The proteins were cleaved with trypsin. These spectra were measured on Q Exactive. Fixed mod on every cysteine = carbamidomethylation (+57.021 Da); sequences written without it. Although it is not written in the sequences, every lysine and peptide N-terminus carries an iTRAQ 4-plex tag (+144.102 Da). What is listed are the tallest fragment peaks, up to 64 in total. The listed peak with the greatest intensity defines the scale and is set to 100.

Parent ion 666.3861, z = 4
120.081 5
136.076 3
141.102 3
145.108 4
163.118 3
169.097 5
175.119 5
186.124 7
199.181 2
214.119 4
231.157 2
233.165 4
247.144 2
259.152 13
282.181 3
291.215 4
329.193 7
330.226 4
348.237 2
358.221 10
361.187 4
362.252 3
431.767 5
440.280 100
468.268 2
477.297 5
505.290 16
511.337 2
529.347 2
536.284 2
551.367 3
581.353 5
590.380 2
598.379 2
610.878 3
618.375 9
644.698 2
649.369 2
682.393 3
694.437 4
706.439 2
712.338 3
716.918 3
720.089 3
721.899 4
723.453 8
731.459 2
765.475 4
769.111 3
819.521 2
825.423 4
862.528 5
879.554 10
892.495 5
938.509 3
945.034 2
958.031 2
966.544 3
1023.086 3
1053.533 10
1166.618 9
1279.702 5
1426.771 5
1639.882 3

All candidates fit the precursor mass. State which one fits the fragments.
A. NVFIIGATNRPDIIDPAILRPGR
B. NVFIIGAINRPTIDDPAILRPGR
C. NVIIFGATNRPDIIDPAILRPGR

A - NVFIIGATNRPDIIDPAILRPGR. Match counts for b and y ions: 20 for A, 17 for B and 15 for C.

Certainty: 99%
Annotated peaks: 175.119 = y1 +R, 329.193 = y3 +PG, 598.379 = y5 +LR, 879.554 = y8 +PAI, 440.280 = y8++, 610.878 = y11++ +IID, 716.918 = y13++ +PD, 966.544 = y18++, 644.698 = y18+++, 1023.086 = y19++ +I, 682.393 = y19+++, 720.089 = y20+++ +I, 769.111 = y21+++ +F, 259.152 = b1 +N, 358.221 = b2 +V, 505.290 = b3 +F, 618.375 = b4 +I, 731.459 = b5 +I, 721.899 = b12++, 892.495 = b15++ +IID, 468.268 = y4-NH3, 581.353 = y5-NH3, 694.437 = y6-NH3, 765.475 = y7-NH3, 862.528 = y8-NH3, 431.767 = y8-NH3++, 958.031 = y18-NH3++, 231.157 = a1, 330.226 = a2, 477.297 = a3, 590.380 = a4, 141.102 = PA-CO internal, 169.097 = PA internal, 247.144 = VF internal, 282.181 = PAI internal, 551.367 = PAILR internal, 120.081 = immonium F, 145.108 = tag ion